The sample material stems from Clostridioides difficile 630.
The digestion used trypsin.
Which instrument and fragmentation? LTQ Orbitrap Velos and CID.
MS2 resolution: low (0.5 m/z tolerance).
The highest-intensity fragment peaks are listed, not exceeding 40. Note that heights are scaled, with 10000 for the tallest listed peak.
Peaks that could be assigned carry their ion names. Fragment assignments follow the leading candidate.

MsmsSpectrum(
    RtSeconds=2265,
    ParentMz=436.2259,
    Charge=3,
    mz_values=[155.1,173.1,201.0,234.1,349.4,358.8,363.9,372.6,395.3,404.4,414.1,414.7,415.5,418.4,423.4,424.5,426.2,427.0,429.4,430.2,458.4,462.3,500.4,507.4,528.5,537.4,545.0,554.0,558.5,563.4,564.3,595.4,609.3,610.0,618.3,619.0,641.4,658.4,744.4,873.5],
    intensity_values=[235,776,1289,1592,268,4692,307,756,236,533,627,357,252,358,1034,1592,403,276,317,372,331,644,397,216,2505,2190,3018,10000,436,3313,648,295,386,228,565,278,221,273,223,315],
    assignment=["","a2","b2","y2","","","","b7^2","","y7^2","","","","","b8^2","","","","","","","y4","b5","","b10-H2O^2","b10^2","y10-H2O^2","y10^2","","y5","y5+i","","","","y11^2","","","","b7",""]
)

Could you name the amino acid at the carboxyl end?
K, that is, lysine.

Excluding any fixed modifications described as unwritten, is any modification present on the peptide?
No modifications to list.

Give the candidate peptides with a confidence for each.
AEGKNPFTLDSK
How sure: secure

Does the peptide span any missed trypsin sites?
Missed cleavages: 1; C-terminal to K4.

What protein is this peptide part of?
Pyruvate:ferredoxin oxidoreductase (pfo, Q183B6), residues 1118 to 1129.